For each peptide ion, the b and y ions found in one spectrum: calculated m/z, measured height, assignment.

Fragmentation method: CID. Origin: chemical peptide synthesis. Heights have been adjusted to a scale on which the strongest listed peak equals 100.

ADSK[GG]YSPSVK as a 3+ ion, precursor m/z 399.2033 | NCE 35
147.113;2 <y1+>
187.071;17 <b2+>
215.637;24 <y4++>
246.181;1 <y2+>
258.624;34 <b4++>
274.103;4 <b3+>
333.213;7 <y3+>
340.156;15 <b5++>
340.684;18 <y6++>
383.672;59 <b6++>
430.266;100 <y4+>
432.198;3 <b7++>
461.753;6 <y7++>
475.714;6 <b8++>
505.269;51 <y8++>
516.241;11 <b4+>
517.298;44 <y5+>
525.249;3 <b9++>
562.783;12 <y9++>
679.305;7 <b5+>
680.361;25 <y6+>
766.337;5 <b6+>

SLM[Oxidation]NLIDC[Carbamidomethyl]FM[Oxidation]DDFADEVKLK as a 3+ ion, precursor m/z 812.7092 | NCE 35
348.159;1 <b3+>
462.202;2 <b4+>
475.271;1 <y8++>
575.286;12 <b5+>
616.403;2 <y5+>
663.816;2 <y11++>
688.370;5 <b6+>
731.430;2 <y6+>
737.350;3 <y12++>
802.467;2 <y7+>
803.397;3 <b7+>
817.365;3 <y13++>
874.879;59 <y14++>
931.421;100 <y15++>
949.535;3 <y8+>
987.963;13 <y16++>
1044.984;40 <y17++>
1064.562;2 <y9+>
1110.496;3 <b9+>
1118.502;37 <y18++>

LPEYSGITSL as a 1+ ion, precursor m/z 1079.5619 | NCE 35
340.187;3 <b3+>
490.287;2 <y5+>
503.250;10 <b4+>
577.319;6 <y6+>
590.282;12 <b5+>
647.304;59 <b6+>
740.383;19 <y7+>
760.388;100 <b7+>
861.435;41 <b8+>
869.425;4 <y8+>
948.467;53 <b9+>
966.478;28 <y9+>

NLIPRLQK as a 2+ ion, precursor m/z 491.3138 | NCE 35
228.134;18 <b2+>
321.208;2 <y5++>
341.218;36 <b3+>
377.750;22 <y6++>
434.292;6 <y7++>
641.409;100 <y5+>
707.456;1 <b6+>
754.493;27 <y6+>
835.515;5 <b7+>

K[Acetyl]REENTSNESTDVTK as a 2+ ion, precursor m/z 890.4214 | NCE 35
248.160;1 <y2+>
327.214;6 <b2+>
347.229;23 <y3+>
444.215;2 <b7++>
456.257;8 <b3+>
462.256;9 <y4+>
501.236;4 <b8++>
563.304;8 <y5+>
565.757;12 <b9++>
585.299;17 <b4+>
598.276;2 <y11++>
609.273;2 <b10++>
650.336;39 <y6+>
662.797;1 <y12++>
699.342;37 <b5+>
717.311;19 <b12++>
766.845;2 <b13++>
779.378;9 <y7+>
800.390;30 <b6+>
805.369;3 <y14++>
817.369;16 <b14++>
893.421;1 <y8+>
980.453;13 <y9+>
1001.465;28 <b8+>
1081.501;10 <y10+>
1130.507;54 <b9+>
1195.544;19 <y11+>
1217.539;16 <b10+>
1318.587;14 <b11+>
1324.586;7 <y12+>
1433.614;100 <b12+>
1453.629;6 <y13+>
1532.682;60 <b13+>
1633.730;17 <b14+>

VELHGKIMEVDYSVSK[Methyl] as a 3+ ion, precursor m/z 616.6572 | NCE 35
217.634;2 <y4++>
229.118;21 <b2+>
248.160;4 <y2+>
268.645;1 <b5++>
299.166;7 <y5++>
332.692;2 <b6++>
342.202;6 <b3+>
347.229;4 <y3+>
356.679;2 <y6++>
389.235;7 <b7++>
406.213;4 <y7++>
434.261;19 <y4+>
454.755;22 <b8++>
470.735;4 <y8++>
479.261;22 <b4+>
519.276;26 <b9++>
536.283;19 <b5+>
568.810;62 <b10++>
592.797;10 <y10++>
597.324;54 <y5+>
626.324;15 <b11++>
656.844;9 <y11++>
664.378;14 <b6+>
685.355;73 <y12++>
707.855;9 <b12++>
712.351;73 <y6+>
751.371;7 <b13++>
753.885;94 <y13++>
777.462;30 <b7+>
810.427;100 <y14++>
811.420;59 <y7+>
844.422;7 <b15++>
874.948;20 <y15++>
908.502;10 <b8+>
940.462;36 <y8+>
1037.545;5 <b9+>
1071.503;11 <y9+>
1136.613;1 <b10+>
1184.587;5 <y10+>
1369.703;2 <y12+>

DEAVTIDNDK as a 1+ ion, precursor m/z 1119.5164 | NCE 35
316.114;4 <b3+>
376.183;30 <y3+>
415.182;7 <b4+>
491.210;64 <y4+>
516.230;12 <b5+>
604.294;34 <y5+>
629.314;7 <b6+>
705.341;100 <y6+>
744.341;4 <b7+>
804.410;35 <y7+>
858.384;9 <b8+>
875.447;72 <y8+>
973.411;15 <b9+>
1004.490;89 <y9+>

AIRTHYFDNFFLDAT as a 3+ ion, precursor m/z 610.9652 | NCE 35
290.172;2 <b5++>
306.130;2 <y3+>
371.703;12 <b6++>
419.214;1 <y4+>
445.238;11 <b7++>
502.751;15 <b8++>
559.773;8 <b9++>
566.282;2 <y5+>
579.336;13 <b5+>
633.307;23 <b10++>
695.309;2 <y11++>
706.841;28 <b11++>
742.399;3 <b6+>
763.383;49 <b12++>
820.896;84 <b13++>
856.415;100 <b14++>

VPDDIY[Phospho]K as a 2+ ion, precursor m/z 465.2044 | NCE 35
197.128;3 <b2+>
312.155;1 <b3+>
390.142;1 <y2+>
415.670;100 <y6++>
427.182;2 <b4+>
503.227;2 <y3+>
618.253;3 <y4+>
733.280;14 <y5+>
783.296;1 <b6+>
830.333;16 <y6+>

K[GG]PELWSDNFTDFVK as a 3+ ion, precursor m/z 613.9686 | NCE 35
197.128;1 <y3++>
235.124;1 <b3++>
246.181;13 <y2+>
291.666;2 <b4++>
305.166;3 <y5++>
340.198;10 <b2+>
378.700;15 <y6++>
384.706;49 <b5++>
393.250;59 <y3+>
428.222;43 <b6++>
435.721;28 <y7++>
469.241;13 <b3+>
485.735;74 <b7++>
493.235;17 <y8++>
508.277;51 <y4+>
536.751;53 <y9++>
542.757;77 <b8++>
582.325;67 <b4+>
609.324;15 <y5+>
629.791;20 <y10++>
666.815;13 <b10++>
686.333;6 <y11++>
724.328;23 <b11++>
750.854;6 <y12++>
756.393;100 <y6+>
768.404;93 <b5+>
797.862;17 <b12++>
799.380;7 <y13++>
847.396;86 <b13++>
855.436;34 <b6+>
870.436;59 <y7+>
970.463;24 <b7+>
985.463;30 <y8+>
1072.495;24 <y9+>
1084.506;7 <b8+>

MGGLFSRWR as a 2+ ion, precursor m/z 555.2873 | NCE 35
175.119;24 <y1+>
189.069;10 <b2+>
246.091;52 <b3+>
302.669;5 <y4++>
359.175;12 <b4+>
361.198;36 <y2+>
375.192;7 <b7++>
376.204;19 <y5++>
432.746;24 <y6++>
461.256;100 <y7++>
468.231;7 <b8++>
489.767;40 <y8++>
506.243;12 <b5+>
517.299;14 <y3+>
593.275;5 <b6+>
604.331;17 <y4+>
749.376;50 <b7+>
751.400;21 <y5+>
864.484;33 <y6+>
921.505;5 <y7+>
935.456;45 <b8+>
978.527;5 <y8+>

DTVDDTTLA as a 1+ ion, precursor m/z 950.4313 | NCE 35
546.204;3 <b5+>
635.288;2 <y6+>
647.252;6 <b6+>
748.300;13 <b7+>
861.384;100 <b8+>

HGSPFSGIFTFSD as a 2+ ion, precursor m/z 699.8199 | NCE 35
221.077;7 <y2+>
282.120;3 <b3+>
368.145;18 <y3+>
469.193;20 <y4+>
516.251;7 <b10++>
526.241;17 <b5+>
589.785;14 <b11++>
613.273;12 <b6+>
616.261;87 <y5+>
633.301;53 <b12++>
670.294;14 <b7+>
729.345;4 <y6+>
783.378;100 <b8+>
786.367;7 <y7+>
873.399;20 <y8+>
930.447;41 <b9+>
1031.495;36 <b10+>
1117.520;6 <y10+>
1178.563;32 <b11+>

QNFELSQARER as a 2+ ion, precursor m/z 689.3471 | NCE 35
243.109;8 <b2+>
304.162;22 <y2+>
330.183;32 <y5++>
373.699;30 <y6++>
390.177;16 <b3+>
430.241;100 <y7++>
460.263;19 <y3+>
494.762;8 <y8++>
519.220;19 <b4+>
531.300;19 <y4+>
537.770;8 <b9++>
568.296;35 <y9++>
602.291;16 <b10++>
625.318;92 <y10++>
632.304;22 <b5+>
659.358;81 <y5+>
719.336;3 <b6+>
746.390;22 <y6+>
847.394;8 <b7+>
859.474;46 <y7+>
988.517;8 <y8+>
1074.533;11 <b9+>
1135.585;8 <y9+>
1203.575;100 <b10+>
1249.628;8 <y10+>